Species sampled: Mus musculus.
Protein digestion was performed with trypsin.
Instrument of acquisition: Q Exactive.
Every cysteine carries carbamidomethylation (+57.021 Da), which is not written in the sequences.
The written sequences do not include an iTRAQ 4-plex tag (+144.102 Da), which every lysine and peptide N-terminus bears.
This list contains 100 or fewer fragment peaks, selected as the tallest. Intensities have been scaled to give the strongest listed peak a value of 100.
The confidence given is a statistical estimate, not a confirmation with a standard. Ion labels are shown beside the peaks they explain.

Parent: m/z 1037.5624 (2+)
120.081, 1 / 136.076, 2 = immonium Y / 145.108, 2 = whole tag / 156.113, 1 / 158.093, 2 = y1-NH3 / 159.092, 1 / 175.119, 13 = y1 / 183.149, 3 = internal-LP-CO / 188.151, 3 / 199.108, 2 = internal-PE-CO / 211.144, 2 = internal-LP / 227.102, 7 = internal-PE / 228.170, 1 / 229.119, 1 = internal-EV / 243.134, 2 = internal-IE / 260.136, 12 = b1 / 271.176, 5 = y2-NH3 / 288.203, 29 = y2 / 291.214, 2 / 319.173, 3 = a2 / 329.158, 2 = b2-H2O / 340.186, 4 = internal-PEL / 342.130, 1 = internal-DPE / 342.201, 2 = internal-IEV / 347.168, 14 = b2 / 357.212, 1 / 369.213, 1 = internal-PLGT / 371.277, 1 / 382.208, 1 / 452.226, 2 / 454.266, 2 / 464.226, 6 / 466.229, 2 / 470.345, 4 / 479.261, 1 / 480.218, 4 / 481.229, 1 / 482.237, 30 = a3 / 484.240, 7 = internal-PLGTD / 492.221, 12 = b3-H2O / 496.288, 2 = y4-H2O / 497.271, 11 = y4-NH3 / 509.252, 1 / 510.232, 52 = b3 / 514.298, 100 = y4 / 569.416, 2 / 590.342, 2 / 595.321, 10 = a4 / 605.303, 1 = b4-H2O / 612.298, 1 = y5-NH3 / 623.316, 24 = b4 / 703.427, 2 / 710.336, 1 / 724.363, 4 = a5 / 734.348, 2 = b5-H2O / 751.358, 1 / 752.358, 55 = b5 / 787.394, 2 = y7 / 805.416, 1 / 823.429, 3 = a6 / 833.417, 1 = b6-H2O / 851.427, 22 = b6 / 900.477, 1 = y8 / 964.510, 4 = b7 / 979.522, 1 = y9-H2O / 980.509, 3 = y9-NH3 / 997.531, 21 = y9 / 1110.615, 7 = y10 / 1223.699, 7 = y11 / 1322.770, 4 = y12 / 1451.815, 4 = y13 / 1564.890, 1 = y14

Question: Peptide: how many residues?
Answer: It contains 17 residues.

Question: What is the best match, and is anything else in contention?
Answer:
#1 DSYIEVLLPLGTDPELR | 0.99